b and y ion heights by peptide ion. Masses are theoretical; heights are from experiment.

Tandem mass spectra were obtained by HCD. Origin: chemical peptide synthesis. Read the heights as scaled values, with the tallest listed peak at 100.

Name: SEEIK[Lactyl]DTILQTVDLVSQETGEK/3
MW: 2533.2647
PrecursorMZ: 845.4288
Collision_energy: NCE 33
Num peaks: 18
147.11 42 y1+
217.08 64 b2+
330.17 19 b5++
333.18 16 y3+
346.12 69 b3+
434.22 45 y4+
563.27 23 y5+
615.32 19 b10++
659.32 13 b5+
717.36 23 y13++
778.36 100 y7+
875.40 23 b7+
877.43 63 y8+
988.48 31 b8+
990.51 19 y9+
1105.54 100 y10+
1204.61 28 y11+
1305.65 20 y12+

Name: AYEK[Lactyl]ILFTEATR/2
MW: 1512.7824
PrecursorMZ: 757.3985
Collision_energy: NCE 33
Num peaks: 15
175.12 27 y1+
235.11 22 b2+
276.17 4 y2+
347.20 8 y3+
364.15 6 b3+
476.25 7 y4+
564.27 18 b4+
577.29 25 y5+
677.35 4 b5+
724.36 54 y6+
790.43 1 b6+
837.45 100 y7+
950.53 61 y8+
1150.65 27 y9+
1279.69 20 y10+

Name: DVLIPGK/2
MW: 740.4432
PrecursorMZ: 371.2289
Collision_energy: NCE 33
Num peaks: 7
147.11 12 y1+
204.13 23 y2+
215.10 13 b2+
301.19 100 y3+
328.19 2 b3+
414.27 7 y4+
527.36 2 y5+